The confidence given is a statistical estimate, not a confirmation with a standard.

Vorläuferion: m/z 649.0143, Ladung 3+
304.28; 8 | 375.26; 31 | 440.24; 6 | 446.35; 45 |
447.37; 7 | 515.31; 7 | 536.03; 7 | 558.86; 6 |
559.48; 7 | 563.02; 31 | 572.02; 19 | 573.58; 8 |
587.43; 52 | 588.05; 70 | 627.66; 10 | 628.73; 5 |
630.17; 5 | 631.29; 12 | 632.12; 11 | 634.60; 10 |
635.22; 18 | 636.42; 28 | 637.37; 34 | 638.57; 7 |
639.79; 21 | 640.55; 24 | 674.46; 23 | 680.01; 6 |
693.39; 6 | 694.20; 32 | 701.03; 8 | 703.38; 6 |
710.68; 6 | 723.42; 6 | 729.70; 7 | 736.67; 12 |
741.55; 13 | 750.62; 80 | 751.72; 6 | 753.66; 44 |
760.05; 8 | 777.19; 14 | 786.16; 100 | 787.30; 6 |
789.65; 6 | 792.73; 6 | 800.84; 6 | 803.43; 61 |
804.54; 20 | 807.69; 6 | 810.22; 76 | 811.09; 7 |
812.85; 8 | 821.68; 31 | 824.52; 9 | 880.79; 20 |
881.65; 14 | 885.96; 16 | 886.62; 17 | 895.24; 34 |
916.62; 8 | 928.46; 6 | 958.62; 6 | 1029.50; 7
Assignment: GVGIISEGSKTIEDIAAER
Certainty: 99%
Next best: none
Chemical formula: C82H141N23O31 | Calculated monoisotopic mass: 1944.0164 Da | Cleavages seen: 12 of 18 | Protein match: Sodium/potassium-transporting ATPase subunit alpha (CGI_10005591, K1R0L4) | Location: 656-674
Ion assignments: b16^2 (786.16), b15^2 (750.62), y15^2 (810.22), y7 (803.43), y4 (446.35), y14^2 (753.66), y17^2 (895.24), b14^2 (694.20), y3 (375.26), b17^2 (821.68), b12-18^2 (563.02), b13^2 or y12-18^2 (636.42), y6 (674.46), y7 isotope (804.54), b12^2 (572.02), b18^2 or y17-18^2 (885.96), b16-18^2 (777.19), b15-18^2 (741.55), b13-18^2 (627.66), y8 (916.62), y10^2 (573.58), y2 (304.28), b11^2 (515.31), y5 (559.48), b11 (1029.50), y4 isotope (447.37), b10 (928.46), b5 (440.24)

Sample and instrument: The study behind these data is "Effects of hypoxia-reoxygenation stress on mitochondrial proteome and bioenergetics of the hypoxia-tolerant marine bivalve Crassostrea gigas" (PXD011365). The biological source of the sample is Magallana gigas. Peptides were produced with trypsin as the protease. Frag. method: CID. Fragment tolerance: 0.5 m/z.